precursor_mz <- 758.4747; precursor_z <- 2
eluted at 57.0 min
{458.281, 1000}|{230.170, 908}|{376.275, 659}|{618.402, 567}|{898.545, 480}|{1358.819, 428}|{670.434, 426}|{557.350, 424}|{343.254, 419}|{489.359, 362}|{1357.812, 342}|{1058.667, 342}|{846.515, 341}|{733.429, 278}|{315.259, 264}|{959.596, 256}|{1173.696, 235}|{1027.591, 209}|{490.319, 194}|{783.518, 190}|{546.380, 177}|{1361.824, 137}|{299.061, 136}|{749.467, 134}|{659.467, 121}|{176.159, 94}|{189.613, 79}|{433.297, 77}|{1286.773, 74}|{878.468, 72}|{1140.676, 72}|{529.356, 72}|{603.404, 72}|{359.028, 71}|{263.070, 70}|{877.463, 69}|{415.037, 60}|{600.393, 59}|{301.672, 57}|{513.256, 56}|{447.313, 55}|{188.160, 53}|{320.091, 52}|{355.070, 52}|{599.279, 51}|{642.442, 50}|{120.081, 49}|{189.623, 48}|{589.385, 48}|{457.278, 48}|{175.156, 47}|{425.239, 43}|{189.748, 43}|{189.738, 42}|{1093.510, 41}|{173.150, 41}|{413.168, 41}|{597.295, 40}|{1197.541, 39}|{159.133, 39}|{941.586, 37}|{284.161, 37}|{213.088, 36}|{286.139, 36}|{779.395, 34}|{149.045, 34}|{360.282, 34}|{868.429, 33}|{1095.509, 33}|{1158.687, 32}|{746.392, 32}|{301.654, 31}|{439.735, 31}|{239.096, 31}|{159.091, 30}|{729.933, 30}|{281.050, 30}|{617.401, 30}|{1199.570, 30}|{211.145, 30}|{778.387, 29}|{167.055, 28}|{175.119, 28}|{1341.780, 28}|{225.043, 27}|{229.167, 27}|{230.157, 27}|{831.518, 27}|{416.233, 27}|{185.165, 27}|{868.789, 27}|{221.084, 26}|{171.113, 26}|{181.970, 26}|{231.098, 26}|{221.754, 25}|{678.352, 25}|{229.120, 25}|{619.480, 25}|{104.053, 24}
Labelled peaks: int ID at 229.120, whole tag at 230.170, a1 at 315.259, b1 at 343.254, y1 at 376.275, b2 at 458.281, y2 at 489.359, a3 at 529.356, b3 at 557.350, y3-H2O at 600.393, y3 at 618.402, a4 at 642.442, b4 at 670.434, y4 at 733.429, prec-H2O^2+ at 749.467, b5 at 783.518, y5 at 846.515, b6 at 898.545, y6-H2O at 941.586, y6 at 959.596, b7 at 1027.591, y7 at 1058.667, b8 at 1140.676, y8 at 1173.696
Likeliest peptide: [TMT6plex]-IDVIIDELK[TMT6plex]
Certainty: near certain, 99%
Modified residues: a TMT 6/10/11-plex tag on the N-terminus and a TMT 6/10/11-plex tag on K9 | Elemental formula: C64[13C]8H124N12[15N]2O20 | Calculated monoisotopic mass: 1514.9325 Da | Precursor error: +1.5 ppm | Bond coverage: 8 of 8 | Observed mass: 1514.935 Da

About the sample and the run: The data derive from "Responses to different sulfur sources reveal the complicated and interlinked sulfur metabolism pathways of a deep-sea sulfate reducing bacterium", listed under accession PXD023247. Organism: Oceanidesulfovibrio marinus. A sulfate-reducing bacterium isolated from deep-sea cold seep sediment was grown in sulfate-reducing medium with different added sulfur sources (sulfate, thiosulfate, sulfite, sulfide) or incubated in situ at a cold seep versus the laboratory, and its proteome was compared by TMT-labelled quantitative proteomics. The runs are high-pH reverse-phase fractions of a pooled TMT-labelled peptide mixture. Experimental condition: run type: fraction series; strain: CS1; material: cells. Proteins were cut into peptides with trypsin. Fragmentation: HCD; instrument: Q Exactive Plus.